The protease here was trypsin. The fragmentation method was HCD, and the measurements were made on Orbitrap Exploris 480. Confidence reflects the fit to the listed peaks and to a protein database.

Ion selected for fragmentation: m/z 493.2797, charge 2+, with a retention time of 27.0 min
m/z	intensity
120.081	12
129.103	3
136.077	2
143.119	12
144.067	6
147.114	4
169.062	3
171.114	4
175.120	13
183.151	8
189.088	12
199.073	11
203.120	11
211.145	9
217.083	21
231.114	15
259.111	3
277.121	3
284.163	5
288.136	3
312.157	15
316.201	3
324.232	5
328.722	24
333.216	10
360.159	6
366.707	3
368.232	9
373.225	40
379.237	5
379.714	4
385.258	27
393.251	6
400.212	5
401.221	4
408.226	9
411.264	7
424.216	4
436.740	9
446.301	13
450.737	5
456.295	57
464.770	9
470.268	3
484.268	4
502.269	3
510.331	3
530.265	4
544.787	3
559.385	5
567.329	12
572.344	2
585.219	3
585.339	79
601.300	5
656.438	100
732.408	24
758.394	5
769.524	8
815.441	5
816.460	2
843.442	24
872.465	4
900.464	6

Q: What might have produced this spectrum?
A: GLT(-h2o)FEAPLR
Certainty: 90%

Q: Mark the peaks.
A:
175.120,y1 +R
385.258,y3 +PL
456.295,y4 +A
585.339,y5 +E
732.408,y6 +F
366.707,y6(2+)
815.441,y7 +T(-h2o)
408.226,y7(2+)
464.770,y8(2+) +L
171.114,b2 +GL
401.221,b4 +T(-h2o)F
530.265,b5 +E
601.300,b6 +A
368.232,y3-NH3
567.329,y5-H2O
143.119,a2
373.225,a4
502.269,a5
360.159,int T(-h2o)FE
120.081,imm. F

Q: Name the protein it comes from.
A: DNA-directed RNA polymerase subunit beta (rpoB, A0A4P6HLU9, Solidesulfovibrio carbinolicus), residues 86 to 94.

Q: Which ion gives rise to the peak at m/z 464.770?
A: m/z 464.770 corresponds to y8(2+), i.e. the last 8 residues (LTFEAPLR), charge 2+.

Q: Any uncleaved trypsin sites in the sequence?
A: None were missed.